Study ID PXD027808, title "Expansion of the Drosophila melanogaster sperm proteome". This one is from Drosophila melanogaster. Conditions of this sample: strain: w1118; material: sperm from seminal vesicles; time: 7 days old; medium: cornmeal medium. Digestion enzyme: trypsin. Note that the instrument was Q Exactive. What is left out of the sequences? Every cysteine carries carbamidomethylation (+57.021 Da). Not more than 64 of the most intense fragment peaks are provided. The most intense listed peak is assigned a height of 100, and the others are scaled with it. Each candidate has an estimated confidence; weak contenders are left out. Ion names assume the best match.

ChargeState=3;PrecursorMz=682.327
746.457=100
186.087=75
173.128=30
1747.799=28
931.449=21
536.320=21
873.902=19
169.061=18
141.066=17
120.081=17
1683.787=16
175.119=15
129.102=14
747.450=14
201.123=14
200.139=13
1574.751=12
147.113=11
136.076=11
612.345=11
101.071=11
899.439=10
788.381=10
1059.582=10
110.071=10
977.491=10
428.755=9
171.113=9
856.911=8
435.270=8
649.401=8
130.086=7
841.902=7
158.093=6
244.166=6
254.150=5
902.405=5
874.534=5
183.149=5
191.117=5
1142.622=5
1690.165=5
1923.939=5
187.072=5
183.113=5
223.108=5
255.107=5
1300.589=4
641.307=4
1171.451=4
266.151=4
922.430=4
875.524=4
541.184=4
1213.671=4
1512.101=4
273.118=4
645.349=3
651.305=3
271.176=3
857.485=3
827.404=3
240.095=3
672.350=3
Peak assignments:
175.119: y1
435.270: y3
536.320: y4
649.401: y5
746.457: y6
1059.582: y9
1574.751: y13
873.902: y15^2
186.087: b2
1171.451: b11
857.485: y7-NH3
428.755: y7-H2O^2
1142.622: y10-CH4SO
1213.671: y11-CH4SO
841.902: y15-CH4SO^2
169.061: b2-NH3
158.093: a2
271.176: a3
171.113: IG internal
101.071: immonium Q
110.071: immonium H
120.081: immonium F
Ranking:
1) ANIGDCHAM(+15.99)GQQPLTFLR 99%
Modified residues: oxidation on M9; Calculated mass: 2043.9619 Da; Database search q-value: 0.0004; Species: Drosophila melanogaster; Precursor neutral mass: 2043.959 Da